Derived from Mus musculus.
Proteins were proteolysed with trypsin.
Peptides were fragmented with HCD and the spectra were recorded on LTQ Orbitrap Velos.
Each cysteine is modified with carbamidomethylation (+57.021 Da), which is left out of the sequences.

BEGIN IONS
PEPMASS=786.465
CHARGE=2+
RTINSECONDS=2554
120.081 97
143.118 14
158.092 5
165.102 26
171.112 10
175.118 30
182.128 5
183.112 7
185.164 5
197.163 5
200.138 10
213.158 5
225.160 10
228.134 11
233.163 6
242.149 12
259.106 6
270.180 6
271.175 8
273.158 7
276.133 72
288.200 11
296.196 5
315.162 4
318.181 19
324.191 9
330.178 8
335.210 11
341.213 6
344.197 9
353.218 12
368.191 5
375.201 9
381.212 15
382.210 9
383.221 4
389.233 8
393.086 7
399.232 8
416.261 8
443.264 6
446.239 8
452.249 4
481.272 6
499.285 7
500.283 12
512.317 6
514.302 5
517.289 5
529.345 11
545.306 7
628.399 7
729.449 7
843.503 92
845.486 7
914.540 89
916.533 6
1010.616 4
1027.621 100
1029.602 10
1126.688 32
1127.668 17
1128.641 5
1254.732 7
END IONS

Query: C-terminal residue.
Arginine (R)

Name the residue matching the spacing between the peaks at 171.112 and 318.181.
The gap is 147.069, which matches phenylalanine (F), residue mass 147.068.

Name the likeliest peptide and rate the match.
GLFQVLAGGTVLQLR, probability 0.99

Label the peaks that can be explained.
F immonium at 120.081; a2+ at 143.118; y1-NH3+ at 158.092; b2+ at 171.112; y1+ at 175.118; internal VL-CO at 185.164; internal QV-CO at 200.138; internal VL at 213.158; internal QV at 228.134; internal LQ at 242.149; y2-NH3+ at 271.175; internal FQ at 276.133; y2+ at 288.200; b3+ at 318.181; internal FQV at 375.201; y3-NH3+ at 399.232; y3+ at 416.261; b4+ at 446.239; y4-NH3+ at 512.317; y4+ at 529.345; b5+ at 545.306; y8+ at 843.503; y9+ at 914.540; y10+ at 1027.621; y11+ at 1126.688

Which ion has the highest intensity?
m/z 1027.621 represents y10+, namely the last 10 residues (LAGGTVLQLR), charge 1+.

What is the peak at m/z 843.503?
Peak m/z 843.503 -> y8+: the last 8 residues (GGTVLQLR), charge 1+.

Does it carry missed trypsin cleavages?
No missed sites.